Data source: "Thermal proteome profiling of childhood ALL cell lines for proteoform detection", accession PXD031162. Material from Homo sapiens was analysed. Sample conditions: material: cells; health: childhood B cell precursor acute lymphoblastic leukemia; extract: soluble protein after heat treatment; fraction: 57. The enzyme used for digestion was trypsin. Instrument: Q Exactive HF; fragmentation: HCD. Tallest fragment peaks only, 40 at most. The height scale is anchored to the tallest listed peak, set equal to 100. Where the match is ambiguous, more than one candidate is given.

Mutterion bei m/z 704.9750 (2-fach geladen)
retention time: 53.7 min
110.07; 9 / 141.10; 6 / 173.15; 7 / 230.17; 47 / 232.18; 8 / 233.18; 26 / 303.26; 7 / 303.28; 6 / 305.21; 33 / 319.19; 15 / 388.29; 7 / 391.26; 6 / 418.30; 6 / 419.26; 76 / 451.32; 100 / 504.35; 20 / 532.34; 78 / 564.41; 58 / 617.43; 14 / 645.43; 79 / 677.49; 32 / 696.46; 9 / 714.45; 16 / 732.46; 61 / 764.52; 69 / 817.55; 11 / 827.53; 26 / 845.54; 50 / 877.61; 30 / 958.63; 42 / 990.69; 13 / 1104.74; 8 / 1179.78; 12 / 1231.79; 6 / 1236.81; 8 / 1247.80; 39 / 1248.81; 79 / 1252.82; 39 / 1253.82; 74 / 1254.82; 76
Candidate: (tmtpro)-NLLSLLK(tmtpro)
Confidence: almost certain, 99%
Elemental formula: C53[13C]14H119N11[15N]4O16; Monoisotopic mass: 1407.9310 Da; Mass error: +3.1 ppm; Share of listed intensity explained: 63%; Backbone bonds with an ion: 6 of 6; Taxon: Homo sapiens; Residues the ladder does not order: none
Annotation: y1 (451.32), y2 (564.41), y3 (677.49), y4 (764.52), y5 (877.61), y6 (990.69), b1 (419.26), b2 (532.34), b3 (645.43), b4 (732.46), b5 (845.54), b6 (958.63), b4-H2O (714.45), b5-H2O (827.53), a1 (391.26), a2 (504.35), a3 (617.43), a5 (817.55), precursor-NH3++ (696.46), whole tag (305.21)